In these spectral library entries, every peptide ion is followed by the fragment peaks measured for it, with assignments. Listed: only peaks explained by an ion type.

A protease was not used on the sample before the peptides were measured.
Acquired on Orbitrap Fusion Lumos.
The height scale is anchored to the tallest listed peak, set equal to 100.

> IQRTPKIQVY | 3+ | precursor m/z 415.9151
{136.076, 100} = Y immonium
{182.081, 79} = y1
{225.123, 6} = b2-NH3
{242.149, 18} = b2
{353.720, 6} = b6-H2O++
{398.248, 12} = b3
{471.303, 9} = a4
{474.292, 6} = b8-H2O++
{499.297, 31} = b4
{568.354, 9} = a5
{596.346, 8} = b5
{696.452, 7} = a6
{707.420, 10} = b6-NH3
{724.446, 84} = b6
{819.524, 87} = b7-H2O
{948.562, 19} = b8-NH3
{965.587, 51} = b8
{1036.660, 47} = a9
{1046.646, 5} = b9-H2O
{1064.655, 9} = b9
Confidence in the match: 99%